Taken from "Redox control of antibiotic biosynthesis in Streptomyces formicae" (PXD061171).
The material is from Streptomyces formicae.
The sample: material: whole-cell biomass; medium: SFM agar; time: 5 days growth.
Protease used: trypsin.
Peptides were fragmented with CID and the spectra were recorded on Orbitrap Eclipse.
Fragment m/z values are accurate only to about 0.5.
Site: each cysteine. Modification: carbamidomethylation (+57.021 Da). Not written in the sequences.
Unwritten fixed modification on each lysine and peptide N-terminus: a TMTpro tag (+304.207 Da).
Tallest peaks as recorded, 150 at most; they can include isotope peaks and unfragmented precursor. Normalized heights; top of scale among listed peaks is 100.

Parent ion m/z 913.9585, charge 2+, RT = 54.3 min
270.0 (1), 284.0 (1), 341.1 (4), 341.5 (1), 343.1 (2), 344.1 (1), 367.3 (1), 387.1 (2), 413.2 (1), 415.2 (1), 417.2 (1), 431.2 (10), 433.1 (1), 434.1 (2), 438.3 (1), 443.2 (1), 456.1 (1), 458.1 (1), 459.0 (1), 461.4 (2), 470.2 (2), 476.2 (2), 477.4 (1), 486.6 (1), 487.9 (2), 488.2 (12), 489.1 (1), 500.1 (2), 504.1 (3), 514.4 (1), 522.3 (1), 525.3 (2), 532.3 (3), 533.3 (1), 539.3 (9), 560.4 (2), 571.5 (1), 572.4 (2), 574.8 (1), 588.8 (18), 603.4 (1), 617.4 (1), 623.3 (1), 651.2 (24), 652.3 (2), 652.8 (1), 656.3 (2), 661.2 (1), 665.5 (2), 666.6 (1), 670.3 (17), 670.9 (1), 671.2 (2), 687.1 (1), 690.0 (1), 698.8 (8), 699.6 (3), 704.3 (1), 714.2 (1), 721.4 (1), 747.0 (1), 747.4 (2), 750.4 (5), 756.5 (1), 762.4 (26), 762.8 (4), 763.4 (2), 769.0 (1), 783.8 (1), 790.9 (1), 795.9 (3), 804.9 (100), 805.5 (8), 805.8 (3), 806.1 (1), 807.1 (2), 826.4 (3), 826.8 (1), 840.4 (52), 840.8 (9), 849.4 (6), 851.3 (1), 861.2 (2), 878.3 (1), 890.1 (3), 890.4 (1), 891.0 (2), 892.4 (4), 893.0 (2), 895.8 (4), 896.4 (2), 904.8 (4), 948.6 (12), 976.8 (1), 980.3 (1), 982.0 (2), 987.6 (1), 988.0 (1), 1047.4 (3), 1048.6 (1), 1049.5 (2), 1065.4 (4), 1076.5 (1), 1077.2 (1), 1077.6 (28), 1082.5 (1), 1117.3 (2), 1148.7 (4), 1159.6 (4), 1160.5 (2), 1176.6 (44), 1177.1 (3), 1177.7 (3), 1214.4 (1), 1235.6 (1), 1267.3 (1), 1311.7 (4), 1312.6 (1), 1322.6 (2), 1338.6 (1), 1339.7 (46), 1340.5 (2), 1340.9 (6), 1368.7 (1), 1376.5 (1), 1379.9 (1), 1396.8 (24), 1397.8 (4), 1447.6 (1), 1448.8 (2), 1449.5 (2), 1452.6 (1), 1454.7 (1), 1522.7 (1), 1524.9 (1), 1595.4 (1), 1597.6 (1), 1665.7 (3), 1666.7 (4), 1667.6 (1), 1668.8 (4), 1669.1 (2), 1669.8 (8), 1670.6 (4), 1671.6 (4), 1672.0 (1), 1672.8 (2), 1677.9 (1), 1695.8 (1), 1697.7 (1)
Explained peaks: 431.2 = y4 | 488.2 = y5 +G | 651.2 = y6 +Y | 750.4 = y7 +V | 1065.4 = y10 +SVE | 762.4 = b4 | 849.4 = b5 +S | 948.6 = b6 +V | 1077.6 = b7 +E | 539.3 = b7^2 | 1176.6 = b8 +V | 588.8 = b8^2 | 1339.7 = b9 +Y | 670.3 = b9^2 | 1396.8 = b10 +G | 698.8 = b10^2 | 804.9 = b12^2 +PD | 840.4 = b13^2 +A | 1047.4 = y10-18 | 1159.6 = b8-17 | 532.3 = a2 | 1049.5 = a7 | 1148.7 = a8 | 1311.7 = a9 | 904.8 = prec-18^2 | 489.1 = y5 M+1 | 652.3 = y6 M+1 | 1048.6 = y10-18 M+1 | 1160.5 = b8-17 M+1 | 1340.5 = b9 M+1 | 1397.8 = b10 M+1
Likeliest peptide: RVSDSVEVYGPDAE
ID confidence: almost certain, 99%
Modifications: only the fixed ones
Formula: C72[13C]7H124N18[15N]2O29
Calculated mass: 1825.9019 Da
Intensity explained: 69%
Bonds covered: 9 of 13
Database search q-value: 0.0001
Source protein: Ferredoxin (KY5_1451, A0A291Q440)
Residues: 89-102
Precursor neutral mass: 1825.902 Da
Stretches of unproven order: R1-D4, P11-D12